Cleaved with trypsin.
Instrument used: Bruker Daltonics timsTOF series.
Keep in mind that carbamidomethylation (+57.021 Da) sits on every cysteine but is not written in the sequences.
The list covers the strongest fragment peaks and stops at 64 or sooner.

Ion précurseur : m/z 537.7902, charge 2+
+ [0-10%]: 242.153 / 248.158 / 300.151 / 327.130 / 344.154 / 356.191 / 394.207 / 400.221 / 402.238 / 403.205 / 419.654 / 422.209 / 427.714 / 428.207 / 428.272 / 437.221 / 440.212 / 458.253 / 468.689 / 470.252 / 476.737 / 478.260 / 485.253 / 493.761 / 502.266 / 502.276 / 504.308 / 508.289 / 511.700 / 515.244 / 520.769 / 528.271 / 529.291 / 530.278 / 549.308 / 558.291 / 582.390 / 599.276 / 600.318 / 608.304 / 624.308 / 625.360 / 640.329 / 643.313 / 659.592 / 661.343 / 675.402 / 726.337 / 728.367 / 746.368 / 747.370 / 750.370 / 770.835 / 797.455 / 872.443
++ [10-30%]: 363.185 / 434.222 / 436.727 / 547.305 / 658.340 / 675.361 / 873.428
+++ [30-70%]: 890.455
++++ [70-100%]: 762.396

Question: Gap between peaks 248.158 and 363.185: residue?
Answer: The gap amounts to 115.027; the matching residue is aspartate (D) at residue mass 115.027.

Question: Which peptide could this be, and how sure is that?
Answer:
1. ALQSQLADTK - confident, 99%

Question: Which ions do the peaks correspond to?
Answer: 248.158 (y2); 363.185 (y3); 434.222 (y4); 547.305 (y5); 675.361 (y6); 762.396 (y7); 890.455 (y8); 502.276 (y9++); 400.221 (b4); 528.271 (b5); 529.291 (y5-H2O); 530.278 (y5-NH3); 658.340 (y6-NH3); 872.443 (y8-H2O); 873.428 (y8-NH3); 436.727 (y8-H2O++); 437.221 (y8-NH3++); 493.761 (y9-NH3++); 344.154 (internal-QSQ)

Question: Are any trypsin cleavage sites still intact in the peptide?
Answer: No.

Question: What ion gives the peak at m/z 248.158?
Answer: It is y2 at m/z 248.158: the last 2 residues (TK), charge 1+.